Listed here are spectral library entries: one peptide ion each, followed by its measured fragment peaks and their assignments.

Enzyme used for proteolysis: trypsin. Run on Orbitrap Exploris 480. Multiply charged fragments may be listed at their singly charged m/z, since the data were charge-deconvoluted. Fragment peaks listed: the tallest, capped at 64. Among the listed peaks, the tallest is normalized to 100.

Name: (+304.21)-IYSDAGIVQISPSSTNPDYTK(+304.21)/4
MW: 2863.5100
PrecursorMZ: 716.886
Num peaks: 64
110.071 3
120.080 3
136.075 22 imm(Y)
143.117 3
157.097 4 SP-CO internal
167.081 3 SP-H2O internal
185.092 10 SP internal
211.107 2
212.102 8 NP internal
213.086 14 PD internal
227.075 2
228.133 11 VQ internal
229.129 3
230.170 8
254.113 5
287.168 4
305.213 5 cleaved tag
315.679 4
337.149 2
351.215 3
355.160 2
365.213 7
388.196 4
388.287 3
418.297 15 b1+
419.256 4
422.235 3
427.732 7
442.192 4
451.319 31 y1+
462.244 3
487.213 3 PSSTN internal
512.783 5
552.366 32 y2+
573.330 3
574.245 2
581.360 6 b2+
591.286 3
604.361 3
630.351 19
690.354 4
729.419 8
759.376 3
783.419 21 b4+
786.439 11
830.454 9 y4+
843.462 15
854.455 10 b5+
909.500 4 y5-H2O+
911.476 100 b6+
927.508 47 y5+
956.546 4
996.565 6 a7+
1008.506 5
1013.565 2
1024.560 38 b7+
1070.589 5
1123.627 13 b8+
1251.686 5 b9+
1257.709 3
1279.726 3
1413.713 4 y10+
1433.847 59
2085.197 4
Match probability: 99%

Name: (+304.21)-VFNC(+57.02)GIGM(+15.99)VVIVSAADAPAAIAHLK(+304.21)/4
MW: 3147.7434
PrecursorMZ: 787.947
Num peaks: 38
120.855 6
137.616 6
158.228 6
162.525 7
185.165 19
188.038 8
205.064 38 GM(+15.99) internal
227.074 10
227.084 52
240.133 8 APA internal
262.516 6
291.514 7
330.664 7
369.853 7
396.222 28
424.256 10 PAAIA internal
451.320 35 y1+
484.270 22
498.267 17
564.403 16 y2+
616.029 7
653.869 7
691.408 8 y11++
701.463 52 y3+
726.932 13 y12++
770.945 7
772.498 16 y4+
820.480 12
825.426 12 b4+
866.538 7
882.443 63 b5+
995.529 16 b6+
996.533 19 b6+ 13C
1052.551 100 b7+
1124.710 77 y8+
1199.584 35 b8+
1477.834 8
1492.816 7
Match probability: 99%

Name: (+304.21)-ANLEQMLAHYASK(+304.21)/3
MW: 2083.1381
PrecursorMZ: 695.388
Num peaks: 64
110.071 100 imm(H)
111.044 4
120.080 2
136.075 11 imm(Y)
155.070 3
181.108 3 AH-CO internal
209.103 9 AH internal
217.137 3
227.082 16
228.134 3 NL internal
230.170 15
233.128 2
240.097 5 EQ-H2O internal
256.863 2
258.108 5 EQ internal
273.134 7 HY-CO internal
301.129 10 HY internal
303.902 2
305.213 9 cleaved tag
322.187 2 LAH internal
354.155 5
372.165 5 AHY internal
375.227 4
376.251 10 b1+
388.287 3
389.180 3
451.319 22 y1+
483.359 2
490.293 21 b2+
538.351 33 y2+
548.370 2
575.385 4 a3+
603.377 38 b3+
609.388 65 y3+
618.330 2
632.410 2
701.911 2
704.423 4 a4+
732.419 74 b4+
754.388 4
772.450 59 y4+
832.484 3 a5+
860.478 96 b5+
865.597 2
871.329 2
909.509 42 y5+
963.519 5 y6-NH3+
964.513 6
969.267 2
980.546 17 y6+
991.518 58 b6+
1001.521 2
1093.630 4 y7+
1104.601 36 b7+
1157.573 2
1175.638 40 b8+
1284.702 9 a9+
1312.695 5 b9+
1475.757 5 b10+
1772.888 4
1773.907 5
1774.923 8
1776.918 3
1929.030 20
Match probability: 99%